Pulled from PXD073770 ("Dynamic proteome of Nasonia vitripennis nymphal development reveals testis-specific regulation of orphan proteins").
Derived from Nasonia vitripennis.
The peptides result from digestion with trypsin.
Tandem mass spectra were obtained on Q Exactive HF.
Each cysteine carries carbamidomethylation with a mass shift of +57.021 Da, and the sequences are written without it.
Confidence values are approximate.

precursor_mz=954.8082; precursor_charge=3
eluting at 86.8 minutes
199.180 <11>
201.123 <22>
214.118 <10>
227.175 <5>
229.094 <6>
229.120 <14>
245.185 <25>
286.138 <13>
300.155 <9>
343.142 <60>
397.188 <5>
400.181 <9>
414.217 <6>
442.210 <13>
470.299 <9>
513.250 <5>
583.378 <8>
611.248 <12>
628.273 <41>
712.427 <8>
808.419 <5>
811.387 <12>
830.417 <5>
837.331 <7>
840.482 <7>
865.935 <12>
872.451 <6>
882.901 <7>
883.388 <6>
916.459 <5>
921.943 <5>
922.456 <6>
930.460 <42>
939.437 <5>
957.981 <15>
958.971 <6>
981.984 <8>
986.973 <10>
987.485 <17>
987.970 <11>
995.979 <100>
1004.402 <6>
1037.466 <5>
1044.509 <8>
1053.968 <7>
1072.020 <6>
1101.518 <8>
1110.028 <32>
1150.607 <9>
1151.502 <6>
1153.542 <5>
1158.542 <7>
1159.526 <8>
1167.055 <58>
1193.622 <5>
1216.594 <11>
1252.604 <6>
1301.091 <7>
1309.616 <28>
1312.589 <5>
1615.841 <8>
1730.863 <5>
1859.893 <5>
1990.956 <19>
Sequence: ILKDIEQFYNTHIDEMPMNVADLI
Probability: 0.99
Calculated mass: 2861.3980 Da; Precursor error: +1.7 ppm; Cleavages seen: 15 of 23; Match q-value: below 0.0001; Neutral mass: 2861.403 Da; Order not fixed by the main ion series: K3-D4, F8-Y9, N10-I13, A21-D22
Peak annotations:
- a2, 199.180
- NV internal, 214.118
- b2, 227.175
- y2, 245.185
- VAD internal, 286.138
- ADL internal, 300.155
- PMN internal, 343.142
- NVAD internal, 400.181
- PMNV internal, 442.210
- b4, 470.299
- PMNVA internal, 513.250
- b5, 583.378
- PMNVAD internal, 628.273
- b6, 712.427
- b13^2+, 808.419
- b7, 840.482
- b14^2+, 865.935
- y8, 872.451
- b15-NH3^2+, 921.943
- b15^2+, 930.460
- b16-H2O^2+, 986.973
- b16^2+, 995.979
- b17^2+, 1044.509
- b18-NH3^2+, 1101.518
- b18^2+, 1110.028
- b9, 1150.607
- b19-NH3^2+, 1158.542
- b19^2+, 1167.055
- b20^2+, 1216.594
- b22-NH3^2+, 1301.091
- b22^2+, 1309.616
- b13, 1615.841
- b14, 1730.863
- b15, 1859.893
- b16, 1990.956